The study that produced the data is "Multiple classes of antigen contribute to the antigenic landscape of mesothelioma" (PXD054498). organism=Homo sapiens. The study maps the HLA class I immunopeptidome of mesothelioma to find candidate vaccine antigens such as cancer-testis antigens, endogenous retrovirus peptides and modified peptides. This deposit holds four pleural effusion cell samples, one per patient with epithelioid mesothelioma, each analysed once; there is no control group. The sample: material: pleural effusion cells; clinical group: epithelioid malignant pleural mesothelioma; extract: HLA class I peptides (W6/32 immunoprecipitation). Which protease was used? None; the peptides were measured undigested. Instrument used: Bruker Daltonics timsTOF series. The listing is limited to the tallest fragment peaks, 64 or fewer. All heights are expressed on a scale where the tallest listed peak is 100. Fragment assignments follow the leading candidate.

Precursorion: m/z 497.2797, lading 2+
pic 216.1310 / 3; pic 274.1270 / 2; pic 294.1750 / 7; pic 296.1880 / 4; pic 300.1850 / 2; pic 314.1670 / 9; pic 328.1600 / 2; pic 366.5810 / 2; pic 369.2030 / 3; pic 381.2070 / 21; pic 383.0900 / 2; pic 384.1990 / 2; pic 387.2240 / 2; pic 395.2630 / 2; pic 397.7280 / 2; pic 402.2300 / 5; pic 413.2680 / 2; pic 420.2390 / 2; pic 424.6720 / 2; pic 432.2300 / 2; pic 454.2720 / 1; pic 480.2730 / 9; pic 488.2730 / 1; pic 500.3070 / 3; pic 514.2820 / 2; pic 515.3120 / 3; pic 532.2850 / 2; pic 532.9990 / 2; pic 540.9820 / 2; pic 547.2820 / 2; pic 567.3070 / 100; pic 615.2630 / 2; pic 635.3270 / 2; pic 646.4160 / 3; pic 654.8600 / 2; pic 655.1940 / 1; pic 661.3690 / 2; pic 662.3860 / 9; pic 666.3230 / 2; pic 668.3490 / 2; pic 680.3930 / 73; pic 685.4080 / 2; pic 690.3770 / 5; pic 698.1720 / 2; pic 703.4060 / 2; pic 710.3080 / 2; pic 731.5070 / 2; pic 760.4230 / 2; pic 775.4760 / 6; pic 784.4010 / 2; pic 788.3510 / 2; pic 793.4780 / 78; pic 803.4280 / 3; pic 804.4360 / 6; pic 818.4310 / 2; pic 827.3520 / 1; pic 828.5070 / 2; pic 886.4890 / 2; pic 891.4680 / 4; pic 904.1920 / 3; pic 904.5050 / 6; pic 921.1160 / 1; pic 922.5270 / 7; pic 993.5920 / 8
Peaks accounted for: int. SK (216.1310) | y2 (294.1750) | int. ISV (300.1850) | b3 (314.1670) | y3 (381.2070) | int. ISVS (387.2240) | int. SVSK (402.2300) | int. LISV (413.2680) | y4 (480.2730) | parent-H2O++ (488.2730) | b5 (514.2820) | y5 (567.3070) | y6-H2O (662.3860) | y6 (680.3930) | y7-H2O (775.4760) | y7 (793.4780) | y8-H2O (904.5050) | y8 (922.5270)
Plausible peptides:
* AELISVSKF (confidence 99%)
Mods: none; Elemental formula: C46H76N10O14; Monoisotopic mass: 992.5542 Da; Precursor error: -9.5 ppm; Backbone bonds with an ion: 7 of 8; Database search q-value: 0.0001